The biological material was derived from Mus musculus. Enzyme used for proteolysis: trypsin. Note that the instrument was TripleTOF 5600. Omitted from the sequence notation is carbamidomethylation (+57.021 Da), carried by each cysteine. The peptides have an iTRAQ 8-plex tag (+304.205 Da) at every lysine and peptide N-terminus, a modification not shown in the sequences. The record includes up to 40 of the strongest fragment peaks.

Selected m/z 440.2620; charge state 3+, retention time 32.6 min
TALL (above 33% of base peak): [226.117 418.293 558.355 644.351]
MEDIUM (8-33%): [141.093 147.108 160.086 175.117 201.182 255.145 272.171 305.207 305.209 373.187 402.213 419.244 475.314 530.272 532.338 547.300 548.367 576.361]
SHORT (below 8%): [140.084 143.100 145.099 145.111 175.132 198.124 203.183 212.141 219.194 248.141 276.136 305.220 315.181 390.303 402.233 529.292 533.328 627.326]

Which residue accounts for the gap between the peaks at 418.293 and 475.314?
The interval measures 57.021 and matches glycine (G), residue mass 57.021.

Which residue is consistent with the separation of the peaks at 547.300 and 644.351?
Measured gap 97.051 versus residue mass 97.053: a match to proline (P).

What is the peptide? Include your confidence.
LGTVPQFPR
Probability correct: 99%
Other candidates: none in contention

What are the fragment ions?
644.351 y5
558.355 b3-H2O
226.117 PQ internal
418.293 b1
255.145 y2-NH3
475.314 b2
419.244 y3
547.300 y4
576.361 b3
175.117 y1
272.171 y2
305.209 cleaved tag
530.272 y4-NH3
402.213 y3-NH3
373.187 PQF internal
548.367 a3
198.124 PQ-CO internal
390.303 a1
276.136 QF internal
627.326 y5-NH3

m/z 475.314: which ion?
The signal at m/z 475.314 corresponds to b2, namely the first 2 residues (LG), charge 1+.

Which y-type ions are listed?
y1, y2, y3, y4 and y5.

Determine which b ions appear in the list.
b1, b2 and b3.